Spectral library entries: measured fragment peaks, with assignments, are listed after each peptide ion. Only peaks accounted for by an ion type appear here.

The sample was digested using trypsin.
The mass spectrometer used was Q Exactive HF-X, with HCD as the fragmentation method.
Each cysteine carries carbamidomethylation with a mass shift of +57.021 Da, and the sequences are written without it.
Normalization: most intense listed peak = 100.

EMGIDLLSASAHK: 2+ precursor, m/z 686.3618
129.104 31 y1-H2O
130.088 12 y1-NH3
143.120 38 internal-GI-CO
147.115 30 y1
171.116 15 internal-GI
201.126 13 internal-LS
229.121 13 internal-ID
233.099 53 a2
243.084 25 b2-H2O
261.094 21 b2
284.176 23 y2
286.144 59 internal-GID
300.105 19 b3-H2O
318.116 47 b3
399.230 22 internal-GIDL
413.191 23 b4-H2O
442.250 16 y4
513.288 21 y5
528.219 51 b5-H2O
556.317 17 y11^2
600.318 87 y6
641.301 15 b6-H2O
677.354 29 parent-H2O^2
713.405 61 y7
826.490 37 y8
941.518 100 y9
1054.598 12 y10
1111.627 48 y11
Confidence: 99%

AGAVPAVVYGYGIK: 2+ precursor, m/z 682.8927
129.068 10 b2
129.104 4 y1-H2O
136.078 2 immonium Y
141.104 8 internal-PA-CO
147.115 7 y1
169.100 19 internal-PA
200.106 92 b3
228.138 5 internal-GAV
268.169 14 internal-AVP
271.180 50 a4
299.176 17 b4
317.224 3 y3
367.239 7 internal-VPAV
480.289 4 y4
530.304 3 internal-PAVVY
533.808 31 y10^2
537.311 12 y5
587.328 3 internal-PAVVYG
700.376 16 y6
799.447 18 y7
898.517 17 y8
969.553 11 y9
1066.608 100 y10
Confidence: 99%